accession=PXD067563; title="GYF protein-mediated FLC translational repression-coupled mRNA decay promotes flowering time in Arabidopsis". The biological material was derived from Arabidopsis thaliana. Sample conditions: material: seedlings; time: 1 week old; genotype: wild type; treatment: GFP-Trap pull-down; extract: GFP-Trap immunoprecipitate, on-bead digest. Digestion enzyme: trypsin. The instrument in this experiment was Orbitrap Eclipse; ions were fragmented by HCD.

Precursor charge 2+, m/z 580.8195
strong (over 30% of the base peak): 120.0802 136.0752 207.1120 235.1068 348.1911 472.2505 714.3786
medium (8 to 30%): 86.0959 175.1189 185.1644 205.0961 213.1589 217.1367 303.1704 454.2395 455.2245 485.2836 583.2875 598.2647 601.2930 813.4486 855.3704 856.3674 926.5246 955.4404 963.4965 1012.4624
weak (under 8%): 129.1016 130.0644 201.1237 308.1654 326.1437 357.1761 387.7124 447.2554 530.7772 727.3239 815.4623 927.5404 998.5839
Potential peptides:
1) YALVLEPNNK (99%)
Theoretical neutral mass: 1159.6237 Da; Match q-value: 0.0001; Observed mass: 1159.624 Da
Peak labels: 86.0959 is Imm-L/I | 129.1016 is y1-H2O | 136.0752 is Imm-Y | 185.1644 is int. LV-CO | 207.1120 is a2 | 213.1589 is int. LV | 235.1068 is b2 | 326.1437 is int. PNN | 348.1911 is b3 | 447.2554 is b4 | 454.2395 is y4-H2O | 455.2245 is y4-NH3 | 472.2505 is y4 | 583.2875 is y5-H2O | 601.2930 is y5 | 714.3786 is y6 | 813.4486 is y7 | 926.5246 is y8